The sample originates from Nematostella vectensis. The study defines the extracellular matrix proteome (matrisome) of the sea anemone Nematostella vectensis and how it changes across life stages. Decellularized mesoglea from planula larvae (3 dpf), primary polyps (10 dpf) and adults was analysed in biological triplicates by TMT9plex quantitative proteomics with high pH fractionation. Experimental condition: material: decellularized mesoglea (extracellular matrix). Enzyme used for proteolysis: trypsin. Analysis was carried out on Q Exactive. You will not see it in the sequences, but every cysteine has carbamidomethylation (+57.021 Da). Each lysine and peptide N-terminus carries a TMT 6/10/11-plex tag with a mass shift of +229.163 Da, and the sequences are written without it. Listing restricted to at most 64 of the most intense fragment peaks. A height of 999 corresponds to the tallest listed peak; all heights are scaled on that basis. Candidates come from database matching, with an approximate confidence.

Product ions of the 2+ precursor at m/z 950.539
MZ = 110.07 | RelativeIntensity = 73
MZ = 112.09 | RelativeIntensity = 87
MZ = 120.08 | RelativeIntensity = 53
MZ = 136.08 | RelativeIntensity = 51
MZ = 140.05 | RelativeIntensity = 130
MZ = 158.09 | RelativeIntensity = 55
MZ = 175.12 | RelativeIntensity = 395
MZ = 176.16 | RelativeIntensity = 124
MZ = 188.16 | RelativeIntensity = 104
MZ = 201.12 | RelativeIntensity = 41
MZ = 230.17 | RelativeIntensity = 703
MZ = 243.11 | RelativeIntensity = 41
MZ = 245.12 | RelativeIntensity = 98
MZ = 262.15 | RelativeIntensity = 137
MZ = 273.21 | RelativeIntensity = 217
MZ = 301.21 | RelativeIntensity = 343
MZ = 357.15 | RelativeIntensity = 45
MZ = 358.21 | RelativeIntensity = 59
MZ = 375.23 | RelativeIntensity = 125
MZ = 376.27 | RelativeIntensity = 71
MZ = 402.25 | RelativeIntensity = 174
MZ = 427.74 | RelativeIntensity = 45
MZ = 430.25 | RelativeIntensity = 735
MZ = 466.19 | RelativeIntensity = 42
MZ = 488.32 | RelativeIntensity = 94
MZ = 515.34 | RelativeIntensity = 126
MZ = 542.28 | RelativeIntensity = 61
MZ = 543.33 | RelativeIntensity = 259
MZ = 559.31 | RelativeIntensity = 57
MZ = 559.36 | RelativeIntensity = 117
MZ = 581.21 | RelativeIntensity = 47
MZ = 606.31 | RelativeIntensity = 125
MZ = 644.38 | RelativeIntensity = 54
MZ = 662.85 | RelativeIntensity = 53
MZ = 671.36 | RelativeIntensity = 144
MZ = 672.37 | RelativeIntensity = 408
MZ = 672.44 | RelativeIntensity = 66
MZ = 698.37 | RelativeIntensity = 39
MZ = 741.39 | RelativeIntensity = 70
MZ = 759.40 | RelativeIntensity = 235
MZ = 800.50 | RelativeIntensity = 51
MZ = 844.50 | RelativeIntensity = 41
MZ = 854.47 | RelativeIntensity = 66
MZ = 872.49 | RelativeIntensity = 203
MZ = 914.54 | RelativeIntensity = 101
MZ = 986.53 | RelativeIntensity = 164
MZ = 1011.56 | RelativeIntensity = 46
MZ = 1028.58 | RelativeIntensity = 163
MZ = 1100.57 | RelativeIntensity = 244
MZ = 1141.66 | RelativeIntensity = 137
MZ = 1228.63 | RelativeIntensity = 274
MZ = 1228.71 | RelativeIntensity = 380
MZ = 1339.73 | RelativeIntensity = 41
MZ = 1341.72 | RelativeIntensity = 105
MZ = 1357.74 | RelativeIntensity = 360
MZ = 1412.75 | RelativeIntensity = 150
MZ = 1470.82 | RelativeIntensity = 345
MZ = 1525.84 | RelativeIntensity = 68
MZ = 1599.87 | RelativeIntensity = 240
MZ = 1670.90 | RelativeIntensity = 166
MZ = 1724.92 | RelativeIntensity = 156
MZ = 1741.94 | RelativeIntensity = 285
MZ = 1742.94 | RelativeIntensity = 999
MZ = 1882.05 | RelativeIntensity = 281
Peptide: AEIESLNNQLAIISR
ID confidence: almost certain
Runners-up: n/a
Modified residues: only the fixed ones; Matched intensity: 68%; Cleavages seen: 14 of 14; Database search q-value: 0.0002; Taxon: Nematostella vectensis; Observed mass: 1899.063 Da
Fragment assignments: 430.25 = b2, 230.17 = intact tag, 672.37 = b4, 175.12 = y1, 1357.74 = y12, 1470.82 = y13, 301.21 = b1, 1228.63 = b9, 543.33 = b3, 1100.57 = b8, 1599.87 = y14, 759.40 = b5, 273.21 = a1, 872.49 = b6, 402.25 = a2, 986.53 = b7, 1028.58 = y9, 1412.75 = b11, 1141.66 = y10, 262.15 = y2, 515.34 = a3, 375.23 = y3, 559.36 = y5, 1341.72 = b10, 914.54 = y8, 245.12 = y2-NH3, 488.32 = y4, 112.09 = Imm-R-NH3, 741.39 = b5-H2O, 1525.84 = b12, 672.44 = y6, 854.47 = b6-H2O, 358.21 = y3-NH3, 158.09 = y1-NH3, 644.38 = a4, 800.50 = y7, 1011.56 = y9-NH3, 357.15 = internal-NNQ, 844.50 = a6, 1339.73 = y12-H2O, 243.11 = internal-NQ, 201.12 = internal-SL